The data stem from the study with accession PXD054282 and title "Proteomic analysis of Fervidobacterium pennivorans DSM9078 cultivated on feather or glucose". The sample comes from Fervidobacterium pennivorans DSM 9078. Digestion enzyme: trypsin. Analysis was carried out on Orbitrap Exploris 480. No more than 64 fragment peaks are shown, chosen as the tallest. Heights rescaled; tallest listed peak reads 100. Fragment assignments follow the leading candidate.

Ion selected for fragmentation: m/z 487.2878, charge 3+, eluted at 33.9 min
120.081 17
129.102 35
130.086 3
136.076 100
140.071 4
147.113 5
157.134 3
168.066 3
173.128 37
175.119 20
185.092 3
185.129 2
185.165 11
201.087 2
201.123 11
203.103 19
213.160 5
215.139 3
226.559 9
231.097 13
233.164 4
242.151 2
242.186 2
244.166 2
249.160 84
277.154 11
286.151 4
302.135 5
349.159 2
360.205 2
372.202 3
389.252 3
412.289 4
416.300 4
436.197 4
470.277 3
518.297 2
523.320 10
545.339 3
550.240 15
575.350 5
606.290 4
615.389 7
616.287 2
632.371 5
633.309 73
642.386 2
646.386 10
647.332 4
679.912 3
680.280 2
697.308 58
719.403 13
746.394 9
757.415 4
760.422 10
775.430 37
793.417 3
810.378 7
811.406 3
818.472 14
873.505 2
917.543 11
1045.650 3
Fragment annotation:
175.12: y1 +R
416.30: y3 +LK
545.34: y4 +E
632.37: y5 +S
719.40: y6 +S
360.21: y6++
818.47: y7 +V
917.54: y8 +V
1045.65: y9 +K
523.32: y9++
615.39: y11++ +AI
679.91: y12++ +E
231.10: b2 +TE
302.14: b3 +A
642.39: b6 +IKV
203.10: a2
Best candidate: TEAIKVVSSELKR
Assignment confidence: almost certain
Modified residues: none | Monoisotopic mass: 1458.8406 Da | Cleavages seen: 11 of 12 | Protein: ABC-type metal ion transport system, periplasmic component/surface adhesin (Ferpe_1190, H9UCP0) | Stretches of unproven order: L11-K12
Likely co-fragmented peptide: VLLENGTVK/2 at m/z 486.79, with y1 147.11, b2 213.16, y5 518.30, y6 647.33, y7 760.42, y8 873.51